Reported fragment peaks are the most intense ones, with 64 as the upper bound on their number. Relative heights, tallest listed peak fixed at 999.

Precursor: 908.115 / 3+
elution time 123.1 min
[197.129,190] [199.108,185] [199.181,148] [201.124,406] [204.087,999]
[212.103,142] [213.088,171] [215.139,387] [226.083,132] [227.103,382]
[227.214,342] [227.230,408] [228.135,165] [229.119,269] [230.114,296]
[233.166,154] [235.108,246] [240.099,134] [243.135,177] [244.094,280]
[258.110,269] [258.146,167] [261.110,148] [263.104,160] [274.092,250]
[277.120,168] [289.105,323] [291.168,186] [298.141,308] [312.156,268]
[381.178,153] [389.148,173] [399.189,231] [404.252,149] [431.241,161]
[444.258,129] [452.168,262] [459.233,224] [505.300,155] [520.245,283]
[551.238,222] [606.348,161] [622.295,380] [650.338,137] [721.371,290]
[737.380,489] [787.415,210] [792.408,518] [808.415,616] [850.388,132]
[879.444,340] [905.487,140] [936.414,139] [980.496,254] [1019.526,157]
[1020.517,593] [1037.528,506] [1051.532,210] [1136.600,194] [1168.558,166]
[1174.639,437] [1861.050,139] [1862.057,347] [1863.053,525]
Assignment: IGDSFPVDPNNTESLVQTAMTTLGSK
Probability: 0.90
Not ruled out: none found
Formula: C116H188N30O43S
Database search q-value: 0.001
Source protein: T-complex protein 1 subunit epsilon (cct5, Q6NVI6)
Residues: 151-176
Organism: Danio rerio
Matched peaks:
* 291.168 = y_3+
* 404.252 = y_4+
* 505.300 = y_5+
* 606.348 = y_6+
* 737.380 = y_7+
* 1037.528 = y_10+
* 1136.600 = y_11+
* 520.245 = b_5+
* 1019.526 = y_10-H2O+
* 1020.517 = y_10-NH3+
* 258.146 = a_3+
* 312.156 = int. PVD

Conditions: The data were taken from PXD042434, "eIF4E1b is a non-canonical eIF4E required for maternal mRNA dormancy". Sample species: Danio rerio. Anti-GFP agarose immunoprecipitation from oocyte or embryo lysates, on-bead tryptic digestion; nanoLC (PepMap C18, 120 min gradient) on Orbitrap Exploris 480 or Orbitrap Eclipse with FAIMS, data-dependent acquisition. Digestion of the proteins employed trypsin. How were the ions fragmented? By HCD.